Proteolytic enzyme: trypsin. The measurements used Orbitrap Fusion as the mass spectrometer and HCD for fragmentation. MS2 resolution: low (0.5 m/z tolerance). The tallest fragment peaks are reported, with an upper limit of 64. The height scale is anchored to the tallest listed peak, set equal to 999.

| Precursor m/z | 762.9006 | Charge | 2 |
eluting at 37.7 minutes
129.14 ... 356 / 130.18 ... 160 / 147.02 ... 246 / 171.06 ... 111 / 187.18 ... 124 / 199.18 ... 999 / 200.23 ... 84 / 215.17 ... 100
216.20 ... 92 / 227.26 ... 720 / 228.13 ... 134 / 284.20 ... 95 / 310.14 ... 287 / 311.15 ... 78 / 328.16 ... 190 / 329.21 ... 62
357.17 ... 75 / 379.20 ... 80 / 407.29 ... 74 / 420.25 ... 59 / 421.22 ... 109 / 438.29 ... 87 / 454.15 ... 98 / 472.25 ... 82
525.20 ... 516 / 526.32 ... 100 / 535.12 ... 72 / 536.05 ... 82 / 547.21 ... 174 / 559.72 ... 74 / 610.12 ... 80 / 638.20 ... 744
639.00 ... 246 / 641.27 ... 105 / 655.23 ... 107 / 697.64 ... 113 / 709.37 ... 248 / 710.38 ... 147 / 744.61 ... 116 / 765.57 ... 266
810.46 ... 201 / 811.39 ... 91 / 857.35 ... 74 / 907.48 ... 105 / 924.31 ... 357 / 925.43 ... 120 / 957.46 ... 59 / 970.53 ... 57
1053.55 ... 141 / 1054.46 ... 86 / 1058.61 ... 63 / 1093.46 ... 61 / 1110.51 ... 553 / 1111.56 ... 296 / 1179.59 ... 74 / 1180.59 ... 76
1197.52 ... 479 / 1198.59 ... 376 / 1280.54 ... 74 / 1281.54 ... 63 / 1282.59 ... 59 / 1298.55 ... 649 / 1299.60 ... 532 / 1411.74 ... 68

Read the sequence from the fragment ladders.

Given a precursor m/z of 762.9006 and a charge of 2+, the neutral mass equals 1523.787 Da.

y series (read from the C-terminus; start 19.018, water plus a proton):
y1 147.02: +128.00 = K/Q
y3 438.29: +291.27 = a mass that would fit K/Q + Y
y4 525.20: +86.91 = S
y5 638.20: +113.00 = L/I
y6 709.37: +71.17 = A
y7 810.46: +101.09 = T
y8 924.31: +113.85 = N
y9 1053.55: +129.24 = E
y10 1110.51: +56.96 = G
y11 1197.52: +87.01 = S
y12 1298.55: +101.03 = T
y13 1411.74: +113.19 = L/I
Between the last y ion and the whole peptide (MH+): 113.05 = L/I

The b ions, taken from the N-terminus, build up from a proton (1.007):
b2 227.26: +226.25 = a mass that would fit E + P, or L/I + L/I
b3 328.16: +100.90 = T
b5 472.25: +144.09 = a mass that would fit G + S

Reading, N- to C-terminus: LLTSGENTALS[291.27](K/Q) (unresolved stretches are given as masses). Read L as L or I.

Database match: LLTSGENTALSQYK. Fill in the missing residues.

QY accounts for the 291.27 gap (calc. 291.122).
Its calculated mass is 1523.783 Da, and the precursor gives 1523.787.

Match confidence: secure
Assigned peaks: {"199.18": "a2+", "638.20": "y5+", "227.26": "b2+", "1298.55": "y12+", "1110.51": "y10+", "1299.60": "y12+ M+1", "525.20": "y4+", "1197.52": "y11+", "1198.59": "y11+ M+1", "924.31": "y8+", "129.14": "y1-H2O+", "1111.56": "y10+ M+1", "310.14": "y2+ or b3-H2O+", "709.37": "y6+", "147.02": "y1+", "810.46": "y7+", "328.16": "b3+", "710.38": "y6+ M+1", "1053.55": "y9+", "925.43": "y8+ M+1", "421.22": "y3-NH3+", "907.48": "y8-NH3+", "526.32": "y4+ M+1", "454.15": "b5-H2O+", "811.39": "y7+ M+1", "438.29": "y3+", "1054.46": "y9+ M+1", "472.25": "b5+", "1180.59": "y11-NH3+", "1280.54": "y12-H2O+", "1179.59": "y11-H2O+", "1411.74": "y13+", "1093.46": "y10-NH3+", "420.25": "y3-H2O+"}